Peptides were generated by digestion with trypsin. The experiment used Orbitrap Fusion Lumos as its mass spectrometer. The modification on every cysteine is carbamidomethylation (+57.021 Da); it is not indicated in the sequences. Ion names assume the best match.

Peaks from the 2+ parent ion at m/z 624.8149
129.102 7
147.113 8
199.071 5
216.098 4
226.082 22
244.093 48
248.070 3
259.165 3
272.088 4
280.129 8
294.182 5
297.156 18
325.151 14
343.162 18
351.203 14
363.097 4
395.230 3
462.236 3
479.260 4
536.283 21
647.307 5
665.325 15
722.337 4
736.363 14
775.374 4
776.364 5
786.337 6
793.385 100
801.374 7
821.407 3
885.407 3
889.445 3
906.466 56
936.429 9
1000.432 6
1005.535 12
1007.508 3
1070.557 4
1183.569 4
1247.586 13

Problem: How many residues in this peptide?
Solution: 12 residues.

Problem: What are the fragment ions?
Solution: 147.113 y1; 294.182 y2; 351.203 y3; 479.260 y4; 536.283 y5; 665.325 y6; 736.363 y7; 793.385 y8; 906.466 y9; 1005.535 y10; 244.093 b2; 343.162 b3; 129.102 y1-H2O; 462.236 y4-NH3; 775.374 y8-H2O; 776.364 y8-NH3; 889.445 y9-NH3; 226.082 b2-H2O; 325.151 b3-H2O; 216.098 a2

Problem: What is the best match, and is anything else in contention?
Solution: ENVLGAEGQGFK
Certainty: secure
Probable co-eluting peptide: SCDVDM(ox)ETFK (2+, m/z 624.25): 248.070 b2; 363.097 b3; 395.230 y3; 786.337 y6; 885.407 y7; 1000.432 y8